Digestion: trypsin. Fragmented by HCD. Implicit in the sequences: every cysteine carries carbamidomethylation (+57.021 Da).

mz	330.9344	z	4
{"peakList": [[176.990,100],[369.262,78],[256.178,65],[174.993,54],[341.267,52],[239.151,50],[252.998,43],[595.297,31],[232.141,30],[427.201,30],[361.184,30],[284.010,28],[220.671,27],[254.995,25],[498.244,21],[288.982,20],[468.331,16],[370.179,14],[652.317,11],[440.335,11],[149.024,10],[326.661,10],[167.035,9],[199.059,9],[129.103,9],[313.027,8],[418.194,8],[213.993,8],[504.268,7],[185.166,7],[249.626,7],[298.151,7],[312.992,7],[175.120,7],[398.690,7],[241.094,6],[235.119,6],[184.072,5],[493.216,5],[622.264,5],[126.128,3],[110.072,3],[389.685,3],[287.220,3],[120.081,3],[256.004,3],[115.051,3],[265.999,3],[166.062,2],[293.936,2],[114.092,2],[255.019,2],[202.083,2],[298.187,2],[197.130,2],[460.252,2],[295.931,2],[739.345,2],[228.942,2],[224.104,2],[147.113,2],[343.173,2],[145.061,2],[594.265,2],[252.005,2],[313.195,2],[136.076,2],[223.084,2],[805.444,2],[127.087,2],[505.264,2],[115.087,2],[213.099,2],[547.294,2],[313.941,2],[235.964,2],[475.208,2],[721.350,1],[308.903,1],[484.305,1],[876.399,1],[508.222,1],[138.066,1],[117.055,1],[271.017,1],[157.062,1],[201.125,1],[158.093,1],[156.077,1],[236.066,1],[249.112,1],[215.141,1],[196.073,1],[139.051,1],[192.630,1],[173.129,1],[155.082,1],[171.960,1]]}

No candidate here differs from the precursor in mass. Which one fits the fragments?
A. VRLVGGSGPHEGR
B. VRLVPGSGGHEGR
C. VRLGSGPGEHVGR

VRLVGGSGPHEGR, listed as A.

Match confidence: confident
Annotation: 110.07 imm(H) | 115.05 int(GG) | 127.09 int(GP-CO) | 145.06 int(GS) | 155.08 int(GP) | 158.09 y1-NH3 | 175.12 y1 | 184.07 int(GGS-H2O) | 202.08 int(GGS) | 232.14 y2 | 235.12 int(PH) | 239.15 b2-NH3 | 249.63 y4²⁺ | 256.18 b2 | 298.15 y5²⁺ | 326.66 y6²⁺ | 341.27 a3 | 343.17 y3-H2O | 361.18 y3 | 369.26 b3 | 370.18 y7²⁺ | 389.69 y8-H2O²⁺ | 398.69 y8²⁺ | 418.19 y9-H2O²⁺ | 427.20 y9²⁺ | 440.34 a4 | 468.33 b4 | 498.24 y4 | 595.30 y5 | 652.32 y6 | 739.35 y7